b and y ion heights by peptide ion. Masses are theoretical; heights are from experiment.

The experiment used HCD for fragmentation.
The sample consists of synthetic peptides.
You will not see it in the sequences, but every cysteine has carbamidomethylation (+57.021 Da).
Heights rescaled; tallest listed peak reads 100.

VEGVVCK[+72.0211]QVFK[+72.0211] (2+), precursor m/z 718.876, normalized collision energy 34
286.140=100.0(b3+) 385.208=56.3(b4+) 1208.634=14.0(y9+) 484.277=10.3(b5+) 229.118=0.5(b2+)

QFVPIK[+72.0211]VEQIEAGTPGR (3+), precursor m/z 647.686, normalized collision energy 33
687.342=100.0(y7+) 558.299=74.3(y6+) 487.262=60.8(y5+) 329.193=42.2(y3+) 800.426=40.2(y8+)
375.203=32.6(b3+) 785.456=23.9(b6+) 175.119=22.0(y1+) 1057.527=19.3(y10+) 276.134=18.2(b2+)
928.485=17.7(y9+) 393.231=14.8(b6++) 1156.596=12.3(y11+) 430.241=11.5(y4+) 884.524=9.3(b7+)
585.340=8.6(b5+) 1141.625=7.1(b9+) 442.766=4.6(b7++) 1013.567=3.9(b8+) 472.255=3.6(b4+)
1356.712=2.4(y12+) 507.287=2.0(b8++) 232.140=1.7(y2+)

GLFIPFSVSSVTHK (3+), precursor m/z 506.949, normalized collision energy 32
544.790=100.0(y10++) 844.452=56.0(y8+) 658.352=28.0(y6+) 1088.573=28.0(y10+) 318.181=25.0(b3+)
991.521=23.0(y9+) 171.113=17.0(b2+) 385.219=13.0(y3+) 757.420=11.0(y7+) 571.320=9.0(y5+)
601.332=9.0(y11++) 284.172=8.0(y2+) 496.264=6.0(y9++) 147.113=4.0(y1+) 484.288=4.0(y4+)
329.680=2.0(y6++) 422.730=2.0(y8++)

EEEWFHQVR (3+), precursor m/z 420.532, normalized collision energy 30
270.156=100.0(y4++) 539.305=89.0(y4+) 343.690=80.0(y5++) 402.246=78.0(y3+) 686.373=54.0(y5+)
436.730=29.0(y6++) 175.119=21.0(y1+) 274.187=21.0(y2+) 501.251=13.0(y7++) 259.092=4.0(b2+)
872.453=3.0(y6+) 565.773=1.0(y8++)

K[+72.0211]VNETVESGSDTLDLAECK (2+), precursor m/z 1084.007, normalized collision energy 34
300.192=100.0(b2+) 414.235=91.9(b3+) 543.277=50.5(b4+) 147.113=26.7(y1+)

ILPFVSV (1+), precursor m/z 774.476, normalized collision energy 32
548.308=100.0(y5+) 304.187=20.0(y3+) 227.175=16.0(b2+) 324.228=13.0(b3+) 205.118=12.0(y2+)
471.297=11.0(b4+) 661.392=10.0(y6+) 570.365=9.0(b5+) 451.255=8.0(y4+) 657.397=3.0(b6+)

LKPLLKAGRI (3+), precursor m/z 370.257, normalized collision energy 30
657.441=100.0(y6+) 434.292=99.0(y8++) 498.340=35.0(y9++) 770.525=32.0(y7+) 329.224=29.0(y6++)
242.186=17.0(b2+) 385.766=17.0(y7++) 339.239=14.0(b3+) 544.357=10.0(y5+) 867.577=8.0(y8+)
416.262=7.0(y4+) 489.335=5.0(b9++) 132.102=4.0(y1+) 345.224=2.0(y3+) 411.284=2.0(b8++)
272.682=1.0(y5++)

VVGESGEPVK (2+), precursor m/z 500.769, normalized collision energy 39
343.234=100.0(y3+) 802.394=68.0(y8+) 147.113=25.0(y1+) 199.144=23.0(b2+) 616.330=23.0(y6+)
901.463=11.0(y9+) 246.181=9.0(y2+) 529.298=7.0(y5+) 256.166=5.0(b3+) 745.373=4.0(y7+)
472.277=2.0(y4+)

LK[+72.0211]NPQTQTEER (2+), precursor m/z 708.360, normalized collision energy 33
988.469=100.0(y8+) 1102.512=77.0(y9+) 314.207=38.1(b2+) 428.250=17.8(b3+) 763.358=14.5(y6+)
494.738=12.4(y8++) 891.417=7.1(y7+) 534.252=6.2(y4+) 304.162=5.9(y2+) 662.310=5.3(y5+)
175.119=5.3(y1+) 551.760=2.9(y9++) 433.204=2.5(y3+) 1302.628=1.3(y10+) 446.212=0.7(y7++)
525.303=0.5(b4+)

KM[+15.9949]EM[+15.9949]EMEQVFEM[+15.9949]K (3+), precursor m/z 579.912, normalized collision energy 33
681.258=100.0(b5+) 570.259=79.9(y4+) 294.148=46.5(y2+) 669.328=37.4(y5+) 812.299=34.8(b6+)
147.113=27.8(y1+) 341.133=27.4(b5++) 405.180=26.9(b3+) 423.191=23.2(y3+) 1069.400=17.5(b8+)
926.429=17.5(y7+) 941.341=17.0(b7+) 797.386=14.8(y6+) 552.216=12.6(b4+) 276.138=11.9(b2+)
276.611=11.2(b4++) 471.174=7.6(b7++) 212.099=6.5(y3++) 406.653=4.5(b6++)

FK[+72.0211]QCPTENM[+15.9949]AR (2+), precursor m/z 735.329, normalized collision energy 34
834.377=100.0(y7+) 348.192=87.4(b2+) 476.250=26.6(b3+) 175.119=22.1(y1+) 507.234=17.6(y4+)
417.692=12.8(y7++) 636.277=10.8(y5+)

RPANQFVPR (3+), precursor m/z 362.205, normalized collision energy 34
272.172=100.0(y2+) 175.119=74.9(y1+) 371.240=40.4(y3+) 254.161=38.1(b2+) 325.198=37.5(b3+)
439.241=37.3(b4+) 518.309=28.2(y4+) 567.300=21.8(b5+) 714.368=5.4(b6+) 220.124=5.0(b4++)
136.589=2.7(y2++) 186.124=2.2(y3++) 646.367=1.7(y5+)

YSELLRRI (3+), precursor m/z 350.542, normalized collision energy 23
443.777=100.0(y7++) 400.261=15.0(y6++) 335.740=4.0(y5++) 279.198=2.0(y4++)